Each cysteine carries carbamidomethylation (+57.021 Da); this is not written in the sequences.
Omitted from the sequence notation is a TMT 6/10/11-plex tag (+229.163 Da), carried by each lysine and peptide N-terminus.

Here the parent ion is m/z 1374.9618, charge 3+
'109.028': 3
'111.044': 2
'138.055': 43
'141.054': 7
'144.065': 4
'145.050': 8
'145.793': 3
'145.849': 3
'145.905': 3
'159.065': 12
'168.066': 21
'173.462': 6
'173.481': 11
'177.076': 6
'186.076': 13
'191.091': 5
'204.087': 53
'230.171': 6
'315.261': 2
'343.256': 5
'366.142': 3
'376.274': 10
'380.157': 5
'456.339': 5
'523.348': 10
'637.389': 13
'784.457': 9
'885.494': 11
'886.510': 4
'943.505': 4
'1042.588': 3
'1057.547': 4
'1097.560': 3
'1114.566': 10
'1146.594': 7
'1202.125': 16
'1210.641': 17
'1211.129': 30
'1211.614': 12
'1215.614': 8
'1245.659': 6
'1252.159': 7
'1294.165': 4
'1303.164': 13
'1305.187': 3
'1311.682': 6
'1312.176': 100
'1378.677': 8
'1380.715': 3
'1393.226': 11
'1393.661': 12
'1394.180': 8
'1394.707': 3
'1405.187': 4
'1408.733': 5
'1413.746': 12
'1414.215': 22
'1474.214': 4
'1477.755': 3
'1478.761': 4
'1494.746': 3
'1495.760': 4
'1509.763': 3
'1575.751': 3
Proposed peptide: LLGNNSDVYTGGDTFNFK carrying about 1703 Da of N-glycan of unsettled composition
Assignment confidence: 90%
Precursor neutral mass: 4121.864 Da
Fragment assignments: Y1++ = 1312.176 | HexNAc oxonium = 204.087 | HexNAc fragment oxonium = 138.055 | HexNAc-2H2O oxonium = 168.066 | Y0++ = 1210.641 | y3 = 637.389 | HexNAc-H2O oxonium = 186.076 | y5 = 885.494 | y8 = 1114.566 | y2 = 523.348 | y1 = 376.274 | y4 = 784.457 | y9 = 1215.614 | y10 = 1378.677 | tag ion = 230.171 | b2 = 456.339 | b1 = 343.256 | y7 = 1057.547 | y11 isotope = 1478.761 | HexNAc fragment oxonium = 144.065 | b7 = 943.505 | HexHexNAc oxonium = 366.142 | Y3++ = 1494.746 | y11 = 1477.755 | b8 = 1042.588 | y12-NH3 = 1575.751 | y8-NH3 = 1097.560 | a1 = 315.261

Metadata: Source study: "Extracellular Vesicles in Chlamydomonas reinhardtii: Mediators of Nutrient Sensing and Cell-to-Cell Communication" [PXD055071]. Sample source (organism): Chlamydomonas reinhardtii. Conditions of this sample: material: extracellular vesicles from culture medium. Digestion of the proteins employed trypsin. Mass spectrometer Orbitrap Fusion, fragmentation HCD.